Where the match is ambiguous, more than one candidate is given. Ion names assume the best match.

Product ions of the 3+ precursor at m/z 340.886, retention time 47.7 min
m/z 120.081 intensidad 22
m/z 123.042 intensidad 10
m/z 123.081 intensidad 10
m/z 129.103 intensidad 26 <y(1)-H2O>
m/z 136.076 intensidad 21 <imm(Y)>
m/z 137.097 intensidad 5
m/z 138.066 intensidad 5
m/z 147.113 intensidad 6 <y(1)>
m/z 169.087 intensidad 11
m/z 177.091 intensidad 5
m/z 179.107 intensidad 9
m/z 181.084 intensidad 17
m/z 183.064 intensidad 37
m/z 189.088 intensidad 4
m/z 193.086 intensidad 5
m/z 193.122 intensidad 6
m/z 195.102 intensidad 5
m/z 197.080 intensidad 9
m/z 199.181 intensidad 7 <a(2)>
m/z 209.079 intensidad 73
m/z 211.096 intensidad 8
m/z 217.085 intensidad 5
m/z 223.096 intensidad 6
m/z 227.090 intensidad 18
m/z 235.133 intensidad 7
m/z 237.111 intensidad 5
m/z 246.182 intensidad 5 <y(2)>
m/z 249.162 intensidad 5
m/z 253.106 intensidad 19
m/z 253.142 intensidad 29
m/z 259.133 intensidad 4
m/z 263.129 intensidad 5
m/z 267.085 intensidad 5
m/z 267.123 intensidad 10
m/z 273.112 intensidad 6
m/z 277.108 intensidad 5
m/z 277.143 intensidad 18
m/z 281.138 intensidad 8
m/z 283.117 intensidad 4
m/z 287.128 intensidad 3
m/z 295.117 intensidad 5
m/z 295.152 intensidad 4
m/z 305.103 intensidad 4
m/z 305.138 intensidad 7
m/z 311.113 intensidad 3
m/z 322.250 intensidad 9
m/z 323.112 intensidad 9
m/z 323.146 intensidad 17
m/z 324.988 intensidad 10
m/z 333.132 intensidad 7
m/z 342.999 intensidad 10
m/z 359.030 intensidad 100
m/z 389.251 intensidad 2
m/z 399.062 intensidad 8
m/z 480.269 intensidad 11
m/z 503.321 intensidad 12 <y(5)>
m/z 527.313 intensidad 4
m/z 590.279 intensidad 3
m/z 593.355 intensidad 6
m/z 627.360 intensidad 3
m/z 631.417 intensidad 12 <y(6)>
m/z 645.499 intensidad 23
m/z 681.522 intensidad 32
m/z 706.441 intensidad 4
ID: LLYKASVVK
Conf.: very likely, 90%
Next best: none
PTMs: none
Chemical formula: C49H85N11O12
Explained intensity: 11%
Bonds covered: 4 of 8
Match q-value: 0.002
Protein match: Sphingomyelin phosphodiesterase 3 (SMPD3, Q9NY59)
Location: 323-331
Species: Homo sapiens
Precursor neutral mass: 1019.636 Da
Residues the ladder does not order: L1-Y3, A5-V7

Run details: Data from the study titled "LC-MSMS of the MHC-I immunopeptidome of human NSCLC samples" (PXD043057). Origin (species): Homo sapiens. The spectra come from peptides that were not subjected to protease digestion. Recorded on orbitrap.